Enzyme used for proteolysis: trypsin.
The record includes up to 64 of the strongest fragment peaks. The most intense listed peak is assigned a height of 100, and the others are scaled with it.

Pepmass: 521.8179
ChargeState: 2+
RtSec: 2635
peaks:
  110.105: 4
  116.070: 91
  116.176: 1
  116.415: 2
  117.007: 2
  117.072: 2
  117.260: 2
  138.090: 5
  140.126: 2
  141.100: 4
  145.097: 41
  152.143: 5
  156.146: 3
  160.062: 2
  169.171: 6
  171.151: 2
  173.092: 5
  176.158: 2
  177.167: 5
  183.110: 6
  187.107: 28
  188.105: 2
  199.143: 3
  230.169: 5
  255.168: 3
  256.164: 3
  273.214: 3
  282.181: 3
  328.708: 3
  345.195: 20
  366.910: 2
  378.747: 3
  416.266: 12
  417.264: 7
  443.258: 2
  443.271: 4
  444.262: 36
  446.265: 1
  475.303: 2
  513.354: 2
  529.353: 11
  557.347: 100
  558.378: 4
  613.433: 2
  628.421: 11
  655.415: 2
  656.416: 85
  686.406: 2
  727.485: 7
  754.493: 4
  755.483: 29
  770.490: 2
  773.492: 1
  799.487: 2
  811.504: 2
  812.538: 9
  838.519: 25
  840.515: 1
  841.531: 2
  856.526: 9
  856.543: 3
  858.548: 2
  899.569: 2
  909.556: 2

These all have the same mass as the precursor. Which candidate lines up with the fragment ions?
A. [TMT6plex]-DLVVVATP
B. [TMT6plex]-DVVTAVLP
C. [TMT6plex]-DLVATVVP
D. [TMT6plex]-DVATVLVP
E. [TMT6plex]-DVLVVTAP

Option E, [TMT6plex]-DVLVVTAP. Matched b and y ions per candidate: 5 for A, 3 for B, 3 for C, 3 for D and 8 for E.

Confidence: high
Explained peaks:
y1 116.07
TA-CO internal 145.10
TA internal 173.09
y2 187.11
VV internal 199.14
intact tag 230.17
b1 345.20
a2 416.27
b2 444.26
a3 529.35
b3 557.35
a4 628.42
b4 656.42
a5 727.49
b5 755.48
b6-H2O 838.52
b6 856.53
b7-H2O 909.56